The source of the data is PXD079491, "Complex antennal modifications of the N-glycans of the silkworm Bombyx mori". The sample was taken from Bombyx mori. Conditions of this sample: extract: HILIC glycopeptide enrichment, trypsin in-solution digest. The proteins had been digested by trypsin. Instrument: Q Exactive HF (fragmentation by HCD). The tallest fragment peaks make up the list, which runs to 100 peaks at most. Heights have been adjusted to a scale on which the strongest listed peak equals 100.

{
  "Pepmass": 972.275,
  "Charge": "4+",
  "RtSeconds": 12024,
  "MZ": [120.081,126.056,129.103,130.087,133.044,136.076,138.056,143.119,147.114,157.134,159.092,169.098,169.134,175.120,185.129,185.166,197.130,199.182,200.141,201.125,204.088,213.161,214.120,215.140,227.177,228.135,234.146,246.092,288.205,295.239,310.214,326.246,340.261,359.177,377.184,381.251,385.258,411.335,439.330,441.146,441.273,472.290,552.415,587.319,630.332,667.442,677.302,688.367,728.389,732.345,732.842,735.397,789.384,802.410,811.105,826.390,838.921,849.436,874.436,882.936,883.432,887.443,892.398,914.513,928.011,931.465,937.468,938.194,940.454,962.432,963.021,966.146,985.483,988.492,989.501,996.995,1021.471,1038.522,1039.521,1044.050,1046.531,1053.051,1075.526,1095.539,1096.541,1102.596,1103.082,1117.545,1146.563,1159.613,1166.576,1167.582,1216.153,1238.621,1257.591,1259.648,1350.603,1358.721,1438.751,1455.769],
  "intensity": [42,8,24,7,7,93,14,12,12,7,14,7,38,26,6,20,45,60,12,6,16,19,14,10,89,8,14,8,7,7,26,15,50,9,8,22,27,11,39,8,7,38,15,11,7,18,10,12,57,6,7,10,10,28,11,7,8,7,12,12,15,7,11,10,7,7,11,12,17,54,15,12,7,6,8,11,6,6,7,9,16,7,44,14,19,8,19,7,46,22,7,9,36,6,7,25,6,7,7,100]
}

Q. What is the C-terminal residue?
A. Arginine, symbol R.

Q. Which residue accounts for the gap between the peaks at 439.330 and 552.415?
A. The separation is 113.085, consistent with leucine or isoleucine (L/I) at residue mass 113.084.

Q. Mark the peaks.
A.
133.04	imm C(cam)
136.08	imm Y
157.13	int. IA-CO
169.10	int. PA
169.13	int. PV-CO
175.12	y1
185.13	int. IA
185.17	int. IV-CO
197.13	int. PV
199.18	a2
213.16	int. IV
214.12	int. VN
215.14	int. IT
227.18	b2
228.14	y4-NH3++
288.21	y2
310.21	int. IPV
326.25	int. LIV
340.26	b3
377.18	int. YVN
381.25	int. PVIA
385.26	y3
411.34	a4
439.33	b4
441.27	int. IVLD
472.29	y4
552.42	b5
587.32	y5
630.33	y11++
667.44	b6
677.30	int. PAQDHQ
688.37	y6
728.39	y13++
802.41	y7
928.01	b17++
962.43	y8
1044.05	b19-H2O++
1053.05	b19++
1075.53	y9
1102.60	b20++
1146.56	y10
1159.61	b21++
1216.15	b22++
1259.65	y11
1358.72	y12
1438.75	y13-NH3
1455.77	y13

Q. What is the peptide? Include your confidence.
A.
1) LLIVLDPAQDHQPITEASYVNIPVIALC(+57.02)NTDSPLR (99%)
Probable co-eluting peptide: NMITGTSQADC(+57.02)AVLIVAAGTGEFEAGISK, charge 3, m/z 971.15; its peaks: y1 147.11, y2 234.15, b2 246.09, b3 359.18, y9 937.47, y10 1038.52, y11 1095.54, y12 1166.58